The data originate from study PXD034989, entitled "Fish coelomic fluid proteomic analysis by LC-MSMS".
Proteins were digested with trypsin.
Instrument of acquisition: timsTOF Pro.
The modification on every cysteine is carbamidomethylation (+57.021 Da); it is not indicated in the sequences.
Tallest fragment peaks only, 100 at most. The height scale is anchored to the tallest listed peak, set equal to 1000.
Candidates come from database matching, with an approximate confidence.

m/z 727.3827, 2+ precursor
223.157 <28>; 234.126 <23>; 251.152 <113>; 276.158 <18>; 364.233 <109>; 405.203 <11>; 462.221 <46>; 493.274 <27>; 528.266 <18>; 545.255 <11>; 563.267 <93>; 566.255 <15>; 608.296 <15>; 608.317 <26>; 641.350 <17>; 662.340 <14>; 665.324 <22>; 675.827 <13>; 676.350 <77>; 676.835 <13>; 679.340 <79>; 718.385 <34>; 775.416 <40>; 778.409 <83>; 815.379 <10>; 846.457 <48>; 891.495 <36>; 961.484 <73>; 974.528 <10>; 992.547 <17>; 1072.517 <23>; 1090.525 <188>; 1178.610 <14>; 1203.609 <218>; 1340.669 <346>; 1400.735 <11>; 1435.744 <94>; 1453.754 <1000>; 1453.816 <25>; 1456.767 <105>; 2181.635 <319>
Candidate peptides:
1. LHIEDAVITGEEK (99%)
PTMs: none | Chemical formula: C63H104N16O23 | Cleavages seen: 11 of 12 | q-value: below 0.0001 | Protein: Complement factor H (A0A8C9YDB2) | Precursor neutral mass: 1452.751 Da
Ions assigned: 223.157 (a2); 251.152 (b2); 276.158 (y2); 364.233 (b3); 405.203 (y3); 462.221 (y4); 493.274 (b4); 545.255 (y5-H2O); 563.267 (y5); 608.296 (b5); 676.350 (y6); 679.340 (b6); 718.385 (parent-H2O++); 775.416 (y7); 778.409 (b7); 846.457 (y8); 891.495 (b8); 961.484 (y9); 974.528 (b9-H2O); 992.547 (b9); 1072.517 (y10-H2O); 1090.525 (y10); 1178.610 (b11); 1203.609 (y11); 1340.669 (y12); 1453.754 (parent)